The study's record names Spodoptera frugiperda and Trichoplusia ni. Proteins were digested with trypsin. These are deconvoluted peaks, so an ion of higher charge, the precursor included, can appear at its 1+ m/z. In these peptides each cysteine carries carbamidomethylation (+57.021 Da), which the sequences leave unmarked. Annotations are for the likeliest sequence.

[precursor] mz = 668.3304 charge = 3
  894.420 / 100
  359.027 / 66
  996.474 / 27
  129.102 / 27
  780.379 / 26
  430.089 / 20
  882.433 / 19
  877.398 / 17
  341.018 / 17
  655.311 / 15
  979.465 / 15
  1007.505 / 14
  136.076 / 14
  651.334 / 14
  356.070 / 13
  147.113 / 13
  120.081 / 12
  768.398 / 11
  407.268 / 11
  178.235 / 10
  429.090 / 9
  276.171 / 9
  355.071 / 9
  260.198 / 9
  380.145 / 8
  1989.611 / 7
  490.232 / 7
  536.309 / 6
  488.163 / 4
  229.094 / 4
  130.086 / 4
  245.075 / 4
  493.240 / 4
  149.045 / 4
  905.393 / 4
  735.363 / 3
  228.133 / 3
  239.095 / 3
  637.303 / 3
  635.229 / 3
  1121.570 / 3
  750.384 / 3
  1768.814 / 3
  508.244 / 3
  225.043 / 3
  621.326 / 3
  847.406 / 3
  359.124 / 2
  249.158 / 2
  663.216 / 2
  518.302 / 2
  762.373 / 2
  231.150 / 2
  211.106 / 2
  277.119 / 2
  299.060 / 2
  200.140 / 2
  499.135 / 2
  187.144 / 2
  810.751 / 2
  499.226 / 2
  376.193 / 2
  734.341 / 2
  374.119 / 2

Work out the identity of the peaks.
120.08: imm(F), 129.10: y1-H2O, 130.09: y1-NH3, 136.08: imm(Y), 147.11: y1, 200.14: LN-CO internal, 228.13: LN internal, 229.09: NN internal, 245.08: ED internal, 260.20: y2, 276.17: b2, 277.12: EF internal, 374.12: EDE internal, 376.19: b6-NH3++, 380.15: TDY internal, 407.27: y3, 488.16: NEDE internal, 490.23: b8-NH3++, 508.24: KTDY internal, 518.30: y4-H2O, 536.31: y4, 637.30: b5-H2O, 651.33: y5, 655.31: b5, 734.34: b12++, 750.38: b6-H2O, 762.37: y6-H2O, 768.40: b6, 780.38: y6, 877.40: y7-NH3, 882.43: b7, 894.42: y7, 979.47: b8-NH3, 996.47: b8, 1007.51: y8

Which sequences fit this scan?
FKTDYLNNLNEDEFLK
Confidence: 0.99

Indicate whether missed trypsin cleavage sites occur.
Total missed: 1 (after K2).

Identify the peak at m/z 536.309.
mz=536.309; ion=y4; description=the last 4 residues (EFLK), charge 1+